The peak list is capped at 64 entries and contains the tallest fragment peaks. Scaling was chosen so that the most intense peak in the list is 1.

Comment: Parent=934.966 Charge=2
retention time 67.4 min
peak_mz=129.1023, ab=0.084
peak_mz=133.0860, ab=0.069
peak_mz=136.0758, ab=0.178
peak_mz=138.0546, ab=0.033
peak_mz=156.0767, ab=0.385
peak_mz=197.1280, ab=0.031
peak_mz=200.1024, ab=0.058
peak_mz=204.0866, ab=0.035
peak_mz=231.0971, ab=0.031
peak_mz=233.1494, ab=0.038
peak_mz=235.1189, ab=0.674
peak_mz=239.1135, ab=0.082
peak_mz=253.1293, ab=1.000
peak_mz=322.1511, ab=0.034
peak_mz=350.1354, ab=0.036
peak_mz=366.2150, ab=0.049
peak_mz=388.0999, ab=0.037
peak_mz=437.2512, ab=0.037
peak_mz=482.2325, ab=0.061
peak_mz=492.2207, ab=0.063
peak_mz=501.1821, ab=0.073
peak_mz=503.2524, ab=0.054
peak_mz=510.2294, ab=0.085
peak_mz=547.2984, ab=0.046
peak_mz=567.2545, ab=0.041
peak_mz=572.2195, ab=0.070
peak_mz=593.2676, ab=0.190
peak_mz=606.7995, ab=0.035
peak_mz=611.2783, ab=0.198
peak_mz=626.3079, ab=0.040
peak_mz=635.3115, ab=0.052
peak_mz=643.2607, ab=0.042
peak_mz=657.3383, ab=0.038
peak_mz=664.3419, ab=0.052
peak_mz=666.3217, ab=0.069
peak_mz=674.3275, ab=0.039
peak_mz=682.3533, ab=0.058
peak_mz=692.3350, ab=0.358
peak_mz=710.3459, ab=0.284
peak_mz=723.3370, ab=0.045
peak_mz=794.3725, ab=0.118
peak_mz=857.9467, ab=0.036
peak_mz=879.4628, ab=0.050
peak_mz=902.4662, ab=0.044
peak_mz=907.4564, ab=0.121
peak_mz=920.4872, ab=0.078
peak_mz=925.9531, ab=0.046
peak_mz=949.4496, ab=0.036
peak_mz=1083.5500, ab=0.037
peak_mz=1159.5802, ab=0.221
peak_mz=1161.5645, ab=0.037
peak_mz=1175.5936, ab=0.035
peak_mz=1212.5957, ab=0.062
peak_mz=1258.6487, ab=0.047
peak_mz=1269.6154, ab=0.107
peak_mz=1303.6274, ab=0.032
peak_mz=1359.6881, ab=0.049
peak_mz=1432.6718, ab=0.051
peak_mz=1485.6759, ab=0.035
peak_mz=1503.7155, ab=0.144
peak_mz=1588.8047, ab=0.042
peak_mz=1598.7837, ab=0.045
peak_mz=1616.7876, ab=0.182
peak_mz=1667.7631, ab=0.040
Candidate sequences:
1. DGVTHTVPIYEGYALPH (prob. 0.99)
Mods: none
Formula: C86H125N21O26
Share of listed intensity explained: 78%
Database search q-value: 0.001
Residues whose order the peaks leave open: D1-H5, P8-I9
Interpreted peaks: {"156.0767": "y1", "253.1293": "y2", "366.2150": "y3", "437.2512": "y4", "657.3383": "y6", "949.4496": "y8", "1159.5802": "y10", "1258.6487": "y11", "1359.6881": "y12", "510.2294": "b5", "611.2783": "b6", "710.3459": "b7", "920.4872": "b9", "1083.5500": "b10", "1212.5957": "b11", "606.7995": "b11²⁺", "1269.6154": "b12", "635.3115": "b12²⁺", "1432.6718": "b13", "1503.7155": "b14", "1616.7876": "b15", "235.1189": "y2-H2O", "492.2207": "b5-H2O", "593.2676": "b6-H2O", "692.3350": "b7-H2O", "902.4662": "b9-H2O", "626.3079": "b12-H2O²⁺", "1598.7837": "b15-H2O", "682.3533": "a7", "1588.8047": "a15", "925.9531": "prec-H2O²⁺", "197.1280": "internal-VP", "239.1135": "internal-TH", "350.1354": "internal-YEG", "503.2524": "internal-PIYE", "723.3370": "internal-PIYEGY", "136.0758": "imm Y"}

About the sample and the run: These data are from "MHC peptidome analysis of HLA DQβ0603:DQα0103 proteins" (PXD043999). Sample origin: Homo sapiens. HLA-DQ peptides eluted from purified protein, C18 cartridge cleanup (0.1% TFA wash, 50% acetonitrile elution), nanoLC C18 60 min gradient, Q Exactive data-dependent CID MS/MS, label free. Sample details: material: EBV-transformed B cell line, HLA-DQ peptidome. Which protease was used? None; the peptides were measured undigested. Spectra from Q Exactive, fragmentation method HCD.